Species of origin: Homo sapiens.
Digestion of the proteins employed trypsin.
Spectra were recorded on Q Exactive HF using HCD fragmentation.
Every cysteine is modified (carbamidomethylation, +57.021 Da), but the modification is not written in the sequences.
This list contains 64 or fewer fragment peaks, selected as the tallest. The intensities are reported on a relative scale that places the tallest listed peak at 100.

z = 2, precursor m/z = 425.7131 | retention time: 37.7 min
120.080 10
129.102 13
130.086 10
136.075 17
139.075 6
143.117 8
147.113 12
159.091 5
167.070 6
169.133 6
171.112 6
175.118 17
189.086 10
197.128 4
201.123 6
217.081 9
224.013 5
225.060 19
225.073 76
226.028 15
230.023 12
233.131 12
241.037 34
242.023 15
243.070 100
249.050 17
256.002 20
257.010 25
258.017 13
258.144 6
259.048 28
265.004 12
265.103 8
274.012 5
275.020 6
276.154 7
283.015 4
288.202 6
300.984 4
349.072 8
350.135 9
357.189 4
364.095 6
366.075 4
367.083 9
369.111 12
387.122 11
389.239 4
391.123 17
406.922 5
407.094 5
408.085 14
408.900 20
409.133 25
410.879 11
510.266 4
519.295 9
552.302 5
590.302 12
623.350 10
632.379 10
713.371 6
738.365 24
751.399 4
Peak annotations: y1 +R = 175.118, y5 = 590.302, b2-CH4SO = 197.128, a2 = 233.131, imm W = 159.091
Proposed peptides:
- M[+15.9949]ISAWAR (speculative)